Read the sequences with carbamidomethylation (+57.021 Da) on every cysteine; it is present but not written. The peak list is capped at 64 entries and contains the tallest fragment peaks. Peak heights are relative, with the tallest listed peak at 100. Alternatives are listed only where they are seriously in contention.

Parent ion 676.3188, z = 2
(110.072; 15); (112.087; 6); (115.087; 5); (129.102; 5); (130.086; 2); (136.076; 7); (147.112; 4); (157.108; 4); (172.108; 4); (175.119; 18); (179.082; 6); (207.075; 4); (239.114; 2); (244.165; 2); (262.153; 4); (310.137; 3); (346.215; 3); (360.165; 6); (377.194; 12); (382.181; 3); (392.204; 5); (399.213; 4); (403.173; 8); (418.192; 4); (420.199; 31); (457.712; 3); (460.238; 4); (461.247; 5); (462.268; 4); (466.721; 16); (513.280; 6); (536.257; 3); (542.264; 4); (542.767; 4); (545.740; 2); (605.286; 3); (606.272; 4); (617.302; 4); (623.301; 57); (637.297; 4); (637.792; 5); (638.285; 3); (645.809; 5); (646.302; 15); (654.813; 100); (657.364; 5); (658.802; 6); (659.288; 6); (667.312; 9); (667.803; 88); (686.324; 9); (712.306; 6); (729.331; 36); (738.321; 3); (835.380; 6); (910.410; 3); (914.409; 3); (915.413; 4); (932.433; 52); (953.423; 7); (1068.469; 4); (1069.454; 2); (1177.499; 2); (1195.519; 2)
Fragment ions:
m/z 175.119: y1 +R
m/z 262.153: y2 +S
m/z 399.213: y3 +H
m/z 623.301: y5 +SH
m/z 738.321: y6 +D
m/z 835.380: y7 +P
m/z 418.192: y7++
m/z 932.433: y8 +P
m/z 466.721: y8++
m/z 207.075: b1 +(+43.01)-Y
m/z 420.199: b3 +GR
m/z 729.331: b6 +PPD
m/z 953.423: b8 +SH
m/z 545.740: b9++ +H
m/z 157.108: y1-H2O
m/z 382.181: y3-NH3
m/z 605.286: y5-H2O
m/z 606.272: y5-NH3
m/z 915.413: y8-NH3
m/z 457.712: y8-H2O++
m/z 536.257: y9-NH3++
m/z 403.173: b3-NH3
m/z 712.306: b6-NH3
m/z 179.082: a1
m/z 392.204: a3
m/z 667.312: prec-H2O++
m/z 667.803: prec-NH3++
m/z 310.137: internal PPD
m/z 110.072: Imm-H
m/z 112.087: Imm-R-NH3
m/z 136.076: Imm-Y
Putative IDs:
- (+43.01)-YGRPPDSHHSR | 99%
Mods: carbamylation on the N-terminus | Formula: C56H82N22O18 | Calculated mass: 1350.6177 Da | Intensity explained: 62% | Bonds covered: 8 of 10

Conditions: Sample from Homo sapiens. Sample details: material: cell line; strain: SNU119. Peptides were generated by digestion with trypsin. Fragmented by HCD.